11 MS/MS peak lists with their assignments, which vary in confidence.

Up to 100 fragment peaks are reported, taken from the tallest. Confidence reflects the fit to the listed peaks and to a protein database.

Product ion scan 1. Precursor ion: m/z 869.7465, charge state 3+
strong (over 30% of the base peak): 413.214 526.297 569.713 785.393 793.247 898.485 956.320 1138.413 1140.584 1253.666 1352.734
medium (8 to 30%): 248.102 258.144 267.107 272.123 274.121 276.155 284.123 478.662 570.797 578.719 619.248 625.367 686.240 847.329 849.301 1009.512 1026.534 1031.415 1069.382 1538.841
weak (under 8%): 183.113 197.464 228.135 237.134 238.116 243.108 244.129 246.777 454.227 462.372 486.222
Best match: QFEGLQGYQEGN[Deamidated]INQKMISYEK selected as M+2
Confidence in the match: 0.25
Competing matches: Q[Deamidated]FEGLQGYQEGNINQKMISYEK selected as M+2, probability 0.10; QFEGLQGYQ[Deamidated]EGNINQKMISYEK selected as M+2, probability 0.10; QFEGLQ[Deamidated]GYQEGNINQKMISYEK selected as M+2, probability 0.10; another sequence or form, probability 0.45
Matched peaks for the first candidate:
m/z 258.144: y2-H2O
m/z 276.155: y2
m/z 570.797: y9 2+
m/z 898.485: y7
m/z 1009.512: y8-NH3
m/z 1026.534: y8
m/z 1140.584: y9
m/z 1253.666: y10

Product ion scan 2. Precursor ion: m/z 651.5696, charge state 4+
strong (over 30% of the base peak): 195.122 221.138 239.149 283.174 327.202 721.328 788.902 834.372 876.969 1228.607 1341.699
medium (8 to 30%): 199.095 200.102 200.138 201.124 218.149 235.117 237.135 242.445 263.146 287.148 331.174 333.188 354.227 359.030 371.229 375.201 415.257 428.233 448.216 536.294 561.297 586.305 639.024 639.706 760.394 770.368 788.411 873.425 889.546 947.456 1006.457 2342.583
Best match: SM[Oxidation]GGKEDLIWELLNQAQEH[Carbamidomethyl]FGK
Confidence in the match: 0.25
Competing matches: SM[Oxidation]GGKEDLIWELLNQAQE[Carbamidomethyl]HFGK, probability 0.10; another sequence or form, probability 0.65
Too few site-determining ions to place the modification firmly.
Matched peaks for the first candidate:
m/z 770.368: b8-CH4SO
m/z 834.372: b8
m/z 873.425: y7
m/z 947.456: b9
m/z 1228.607: y10
m/z 1341.699: y11

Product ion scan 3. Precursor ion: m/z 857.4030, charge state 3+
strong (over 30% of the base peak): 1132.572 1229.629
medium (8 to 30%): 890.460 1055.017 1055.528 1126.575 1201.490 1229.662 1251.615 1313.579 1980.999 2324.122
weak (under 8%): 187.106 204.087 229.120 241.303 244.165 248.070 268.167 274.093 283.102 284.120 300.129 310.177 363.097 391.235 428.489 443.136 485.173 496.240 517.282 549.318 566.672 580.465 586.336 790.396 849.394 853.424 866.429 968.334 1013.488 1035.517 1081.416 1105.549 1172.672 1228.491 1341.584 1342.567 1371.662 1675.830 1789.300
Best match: SC[Carbamidomethyl]DVESNPGIFLPPGTQAEFNLR with a sodium ion in place of a proton (+21.982 Da) (unlocalised)
Confidence in the match: 0.40
Competing matches: another sequence or form, probability 0.60
Matched peaks:
m/z 248.070: b2
m/z 268.167: internal PGI
m/z 363.097: b3
m/z 549.318: y4
m/z 968.334: b9
m/z 1035.517: y9
m/z 1055.017: y19 2+
m/z 1055.528: y19 2+ isotope
m/z 1081.416: b10
m/z 1132.572: y10
m/z 1228.491: b11
m/z 1229.629: y11
m/z 1313.579: a12
m/z 1341.584: b12

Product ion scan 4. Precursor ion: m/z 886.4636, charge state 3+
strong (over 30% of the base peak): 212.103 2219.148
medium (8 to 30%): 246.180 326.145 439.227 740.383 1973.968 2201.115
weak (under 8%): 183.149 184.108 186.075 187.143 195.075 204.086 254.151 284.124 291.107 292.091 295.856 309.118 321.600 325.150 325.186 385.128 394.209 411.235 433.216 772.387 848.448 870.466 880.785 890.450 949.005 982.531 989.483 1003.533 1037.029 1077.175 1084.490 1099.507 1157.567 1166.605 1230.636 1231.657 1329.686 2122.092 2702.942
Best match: NPNLPPETVDSLKNILTSNNIDVK, carrying a sodium ion in place of a proton (+21.982 Da) at an undetermined site
Confidence in the match: 0.40
Competing matches: another sequence or form, probability 0.60
Matched peaks:
m/z 184.108: a2
m/z 195.075: b2-NH3
m/z 212.103: b2
m/z 246.180: y2
m/z 309.118: b3-NH3
m/z 325.186: internal PNL
m/z 326.145: b3
m/z 411.235: a4
m/z 439.227: b4
m/z 772.387: y7-NH3
m/z 848.448: y15 2+
m/z 880.785: parent-NH3 3+
m/z 890.450: y8
m/z 1003.533: y9
m/z 1099.507: b10
m/z 1166.605: y21 2+
m/z 2122.092: y19
m/z 2201.115: y20-H2O
m/z 2219.148: y20

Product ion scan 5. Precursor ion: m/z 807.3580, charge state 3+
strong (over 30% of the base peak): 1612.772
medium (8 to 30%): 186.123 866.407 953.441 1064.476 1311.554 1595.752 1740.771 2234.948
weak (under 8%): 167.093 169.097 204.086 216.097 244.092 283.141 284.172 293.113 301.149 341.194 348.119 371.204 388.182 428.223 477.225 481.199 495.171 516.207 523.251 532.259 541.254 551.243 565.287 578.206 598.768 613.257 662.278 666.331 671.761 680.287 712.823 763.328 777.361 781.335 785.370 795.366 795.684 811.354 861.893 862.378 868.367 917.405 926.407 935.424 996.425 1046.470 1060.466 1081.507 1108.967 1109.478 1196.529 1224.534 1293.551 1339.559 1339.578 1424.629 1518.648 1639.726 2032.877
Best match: GKDSYETSQLDDQSAETH[Carbamidomethyl]SHK
Confidence in the match: 0.35
Competing matches: GKDSYETSQLDDQSAETHSH[Carbamidomethyl]K, probability 0.30; GKDSYETSQLDDQSAETHSHK[Carbamidomethyl], probability 0.05; another sequence or form, probability 0.30
Too few site-determining ions to place the modification firmly.
Matched peaks for the first candidate:
m/z 169.097: b2-NH3
m/z 186.123: b2
m/z 216.097: internal SQ
m/z 244.092: internal DQ
m/z 283.141: y4 2+
m/z 284.172: y2
m/z 293.113: internal YE
m/z 301.149: b3
m/z 371.204: y3
m/z 388.182: b4
m/z 477.225: y8 2+
m/z 495.171: internal DSYE
m/z 523.251: a5
m/z 541.254: y9 2+
m/z 551.243: b5
m/z 565.287: y4
m/z 598.768: y10 2+
m/z 662.278: b6-H2O
m/z 666.331: y5
m/z 680.287: b6
m/z 712.823: y12 2+
m/z 763.328: b7-H2O
m/z 777.361: y6-H2O
m/z 781.335: b7
m/z 795.366: y6
m/z 811.354: y14-H2O 2+
m/z 861.893: y15-H2O 2+
m/z 862.378: y15-NH3 2+
m/z 866.407: y7
m/z 868.367: b8
m/z 926.407: y16-H2O 2+
m/z 935.424: y16 2+
m/z 953.441: y8
m/z 996.425: b9
m/z 1060.466: y18 2+
m/z 1064.476: y9-NH3
m/z 1081.507: y9
m/z 1108.967: y19-H2O 2+
m/z 1196.529: y10
m/z 1224.534: b11
m/z 1293.551: y11-H2O
m/z 1311.554: y11
m/z 1339.559: b12
m/z 1424.629: y12
m/z 1639.726: y14
m/z 1740.771: y15
m/z 2032.877: y17
m/z 2234.948: y19

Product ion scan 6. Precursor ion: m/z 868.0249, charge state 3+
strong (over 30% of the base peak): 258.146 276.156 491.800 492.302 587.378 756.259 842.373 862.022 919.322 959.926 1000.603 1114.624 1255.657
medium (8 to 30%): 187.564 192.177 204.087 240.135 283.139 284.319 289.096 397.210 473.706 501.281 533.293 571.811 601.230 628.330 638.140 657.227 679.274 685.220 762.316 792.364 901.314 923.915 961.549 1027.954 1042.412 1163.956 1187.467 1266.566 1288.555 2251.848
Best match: none found

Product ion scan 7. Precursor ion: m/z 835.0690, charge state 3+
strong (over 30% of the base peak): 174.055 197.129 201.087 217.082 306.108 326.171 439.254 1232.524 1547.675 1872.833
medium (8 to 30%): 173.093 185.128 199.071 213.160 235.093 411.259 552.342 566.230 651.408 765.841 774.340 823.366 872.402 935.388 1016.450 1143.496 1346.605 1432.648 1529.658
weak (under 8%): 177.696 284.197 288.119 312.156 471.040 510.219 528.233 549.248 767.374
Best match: SW[Dioxidation]VPHTFESELSDPVELLVAES
Confidence in the match: 0.40
Competing matches: another sequence or form, probability 0.60
Matched peaks:
m/z 173.093: internal AE-CO
m/z 197.129: internal VP
m/z 201.087: internal AE
m/z 213.160: internal LV
m/z 217.082: y2-H2O
m/z 235.093: y2
m/z 284.197: internal LVA
m/z 288.119: y3-H2O
m/z 306.108: b2
m/z 312.156: internal DPV
m/z 326.171: internal PVE
m/z 439.254: internal PVEL
m/z 552.342: internal PVELL
m/z 651.408: internal PVELLV
m/z 774.340: b13 2+
m/z 872.402: b15 2+
m/z 1016.450: b8
m/z 1232.524: b10
m/z 1432.648: b12
m/z 1529.658: b13-H2O
m/z 1547.675: b13
m/z 1872.833: b16

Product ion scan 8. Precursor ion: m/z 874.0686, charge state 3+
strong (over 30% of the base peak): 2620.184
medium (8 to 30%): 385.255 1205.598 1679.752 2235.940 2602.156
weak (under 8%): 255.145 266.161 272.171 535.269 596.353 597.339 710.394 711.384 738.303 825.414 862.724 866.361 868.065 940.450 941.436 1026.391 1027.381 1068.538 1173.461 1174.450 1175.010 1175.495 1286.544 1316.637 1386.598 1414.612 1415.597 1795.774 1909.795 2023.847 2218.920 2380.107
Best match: no reliable match

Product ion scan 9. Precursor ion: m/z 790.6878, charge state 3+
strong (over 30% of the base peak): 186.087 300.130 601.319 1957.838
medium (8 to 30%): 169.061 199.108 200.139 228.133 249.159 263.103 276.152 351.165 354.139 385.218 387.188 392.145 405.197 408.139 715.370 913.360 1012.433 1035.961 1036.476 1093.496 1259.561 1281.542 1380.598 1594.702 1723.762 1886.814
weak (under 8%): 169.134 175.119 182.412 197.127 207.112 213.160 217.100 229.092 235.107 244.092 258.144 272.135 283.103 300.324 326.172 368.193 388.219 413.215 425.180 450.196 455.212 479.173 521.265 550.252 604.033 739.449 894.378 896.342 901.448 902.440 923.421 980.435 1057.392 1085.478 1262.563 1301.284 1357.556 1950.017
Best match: ANNIAYEDVVGGEDWNPVEEK with a sodium ion in place of a proton (+21.982 Da) (unlocalised)
Confidence in the match: 0.90
Matched peaks:
m/z 169.061: b2-NH3
m/z 169.134: internal PV-CO
m/z 186.087: b2
m/z 197.127: internal PV
m/z 200.139: internal NI-CO
m/z 207.112: internal AY-CO
m/z 228.133: internal NI
m/z 229.092: internal NN
m/z 235.107: internal AY
m/z 244.092: internal GGE
m/z 258.144: y2-H2O
m/z 272.135: a3
m/z 276.152: y2
m/z 283.103: b3-NH3
m/z 300.130: b3
m/z 326.172: internal PVE
m/z 385.218: a4
m/z 387.188: y3-H2O
m/z 405.197: y3
m/z 413.215: b4
m/z 455.212: internal PVEE
m/z 601.319: y5
m/z 715.370: y6
m/z 896.342: b8-NH3
m/z 901.448: y7
m/z 913.360: b8
m/z 1012.433: b9
m/z 1035.961: y18 2+
m/z 1093.496: b10-H2O
m/z 1259.561: y11
m/z 1594.702: y14
m/z 1723.762: y15
m/z 1886.814: y16
m/z 1957.838: y17

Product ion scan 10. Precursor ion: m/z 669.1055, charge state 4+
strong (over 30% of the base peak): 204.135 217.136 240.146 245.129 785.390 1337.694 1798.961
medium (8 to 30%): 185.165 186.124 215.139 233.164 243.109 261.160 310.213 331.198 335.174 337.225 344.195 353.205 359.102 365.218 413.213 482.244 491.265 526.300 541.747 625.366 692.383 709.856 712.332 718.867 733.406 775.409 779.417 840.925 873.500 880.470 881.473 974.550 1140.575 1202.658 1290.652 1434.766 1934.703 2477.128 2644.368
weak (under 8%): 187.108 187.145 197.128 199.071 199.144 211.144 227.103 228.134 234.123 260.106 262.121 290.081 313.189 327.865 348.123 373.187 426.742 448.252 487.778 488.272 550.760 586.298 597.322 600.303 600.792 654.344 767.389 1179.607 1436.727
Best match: FNKPFVFLMIEQNTK[Carbamidomethyl]SPLFMGK
Confidence in the match: 0.70
Competing matches: another sequence or form, probability 0.30
Matched peaks:
m/z 186.124: y2-H2O
m/z 187.108: y2-NH3
m/z 204.135: y2
m/z 234.123: a2
m/z 262.121: b2
m/z 335.174: y3
m/z 373.187: b3-NH3
m/z 482.244: y4
m/z 488.272: b8-H2O 2+
m/z 491.265: internal PFVF
m/z 654.344: y11 2+
m/z 692.383: y6
m/z 709.856: y12-H2O 2+
m/z 718.867: y12 2+
m/z 733.406: b6
m/z 775.409: y13 2+
m/z 779.417: y7
m/z 840.925: y14 2+
m/z 880.470: b7
m/z 881.473: b7 isotope
m/z 1290.652: y11-NH3
m/z 1436.727: y12

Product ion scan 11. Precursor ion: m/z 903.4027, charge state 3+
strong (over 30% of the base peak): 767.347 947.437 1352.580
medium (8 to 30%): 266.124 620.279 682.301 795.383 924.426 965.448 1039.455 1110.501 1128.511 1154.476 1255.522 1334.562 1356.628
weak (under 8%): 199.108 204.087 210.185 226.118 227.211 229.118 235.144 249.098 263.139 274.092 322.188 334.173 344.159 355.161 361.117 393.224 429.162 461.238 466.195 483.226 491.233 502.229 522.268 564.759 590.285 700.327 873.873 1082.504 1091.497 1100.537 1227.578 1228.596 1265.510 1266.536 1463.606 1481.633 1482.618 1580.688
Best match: HQPQEFPTYVEPTN[Deamidated]DEIC[Carbamidomethyl]EAFR
Confidence in the match: 0.99
Calculated mass: 2707.1860 Da | Precursor mass error: +0.1 ppm | Matched intensity: 93% | Bond coverage: 17 of 21 | Order not shown by the fragments: H1-Q2, P3-Q4, P7-T8, F21-R22
Matched peaks:
m/z 199.108: internal PT
m/z 226.118: internal QP
m/z 229.118: internal VE
m/z 235.144: internal YV-CO
m/z 249.098: b2-NH3
m/z 263.139: internal YV
m/z 266.124: b2
m/z 322.188: y2
m/z 355.161: internal PQE
m/z 361.117: internal C[Carbamidomethyl]EA
m/z 393.224: y3
m/z 429.162: internal PTN[Deamidated]D
m/z 461.238: internal PTYV
m/z 483.226: b8 2+
m/z 491.233: b4
m/z 502.229: internal PQEF
m/z 522.268: y4
m/z 564.759: b9 2+
m/z 590.285: internal PTYVE
m/z 620.279: b5
m/z 682.301: y5
m/z 700.327: internal PQEFPT
m/z 767.347: b6
m/z 795.383: y6
m/z 924.426: y7
m/z 947.437: b8-H2O
m/z 965.448: b8
m/z 1039.455: y8
m/z 1110.501: b9-H2O
m/z 1128.511: b9
m/z 1154.476: y9
m/z 1227.578: b10
m/z 1255.522: y10
m/z 1334.562: y11-H2O
m/z 1352.580: y11
m/z 1356.628: b11
m/z 1463.606: y12-H2O
m/z 1481.633: y12
m/z 1580.688: y13

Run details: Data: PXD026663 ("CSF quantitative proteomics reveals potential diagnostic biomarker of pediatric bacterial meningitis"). In terms of species, the sample is from Homo sapiens. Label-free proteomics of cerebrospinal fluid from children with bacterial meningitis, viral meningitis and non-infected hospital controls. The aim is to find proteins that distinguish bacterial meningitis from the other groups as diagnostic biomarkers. The digesting enzyme was trypsin. Acquisition was done on Q Exactive. Peaks come from MaxQuant's processed lists, in which most multiply charged fragments are given as 1+.